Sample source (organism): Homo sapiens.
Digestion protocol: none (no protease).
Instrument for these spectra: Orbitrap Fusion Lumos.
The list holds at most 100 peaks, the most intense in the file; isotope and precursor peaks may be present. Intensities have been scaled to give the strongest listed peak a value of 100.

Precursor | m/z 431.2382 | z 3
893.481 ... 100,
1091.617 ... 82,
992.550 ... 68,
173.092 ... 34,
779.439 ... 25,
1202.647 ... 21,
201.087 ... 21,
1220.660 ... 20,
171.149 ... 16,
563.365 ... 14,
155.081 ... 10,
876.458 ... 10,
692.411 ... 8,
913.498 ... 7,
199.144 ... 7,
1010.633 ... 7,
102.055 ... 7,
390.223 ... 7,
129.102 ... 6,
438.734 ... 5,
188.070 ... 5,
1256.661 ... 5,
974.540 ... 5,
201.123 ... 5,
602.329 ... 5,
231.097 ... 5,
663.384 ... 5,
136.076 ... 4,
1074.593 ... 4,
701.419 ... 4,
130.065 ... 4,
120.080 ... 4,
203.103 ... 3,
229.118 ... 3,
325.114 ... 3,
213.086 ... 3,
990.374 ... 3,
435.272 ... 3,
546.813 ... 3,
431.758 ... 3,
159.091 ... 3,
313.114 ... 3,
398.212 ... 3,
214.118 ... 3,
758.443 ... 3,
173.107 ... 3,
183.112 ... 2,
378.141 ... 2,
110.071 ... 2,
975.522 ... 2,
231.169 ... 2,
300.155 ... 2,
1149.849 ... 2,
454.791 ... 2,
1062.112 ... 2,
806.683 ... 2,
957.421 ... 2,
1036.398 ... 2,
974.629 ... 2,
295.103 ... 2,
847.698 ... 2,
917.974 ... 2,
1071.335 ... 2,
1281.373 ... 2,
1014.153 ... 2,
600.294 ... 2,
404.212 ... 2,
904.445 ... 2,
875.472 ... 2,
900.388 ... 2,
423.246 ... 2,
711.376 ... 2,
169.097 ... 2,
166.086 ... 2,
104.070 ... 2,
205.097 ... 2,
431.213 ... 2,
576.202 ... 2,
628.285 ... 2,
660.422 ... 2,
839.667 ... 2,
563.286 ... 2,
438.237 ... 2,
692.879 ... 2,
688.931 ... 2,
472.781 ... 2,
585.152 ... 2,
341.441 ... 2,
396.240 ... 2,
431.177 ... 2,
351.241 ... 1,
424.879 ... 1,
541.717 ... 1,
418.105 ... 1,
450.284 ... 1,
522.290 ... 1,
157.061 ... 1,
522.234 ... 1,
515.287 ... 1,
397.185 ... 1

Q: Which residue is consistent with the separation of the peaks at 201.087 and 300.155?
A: With a residue mass of 99.068, valine (V) matches the gap of 99.068.

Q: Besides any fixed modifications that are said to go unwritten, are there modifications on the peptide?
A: The answer is no.

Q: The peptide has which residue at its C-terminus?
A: The residue is phenylalanine (F).

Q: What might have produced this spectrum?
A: AEVVNSEKRLF [confident]

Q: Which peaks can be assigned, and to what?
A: y7 = 893.481; y9 = 1091.617; y8 = 992.550; a2 = 173.092; y6 = 779.439; y10-H2O = 1202.647; b2 = 201.087; y10 = 1220.660; internal-VV-CO = 171.149; y4 = 563.365; y7-NH3 = 876.458; y5 = 692.411; internal-VV = 199.144; Imm-E = 102.055; y6²⁺ = 390.223; y7-NH3²⁺ = 438.734; y8-H2O = 974.540; internal-EV-CO = 201.123; y9-NH3 = 1074.593; Imm-F = 120.080; internal-EV = 229.118; y3 = 435.272; internal-VN = 214.118; y8-NH3 = 975.522; b3 = 300.155; b6 = 600.294; y7-H2O = 875.472; y1 = 166.086; y7-H2O²⁺ = 438.237

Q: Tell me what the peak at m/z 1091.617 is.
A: That peak, m/z 1091.617, is y9: the last 9 residues (VVNSEKRLF), charge 1+.

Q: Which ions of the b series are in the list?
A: b2, b3 and b6.

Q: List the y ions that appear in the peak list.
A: y1, y3, y4, y5, y6, y7, y8, y9 and y10.

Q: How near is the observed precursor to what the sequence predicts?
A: The calculated m/z is 431.2383, so the error is -0.3 ppm.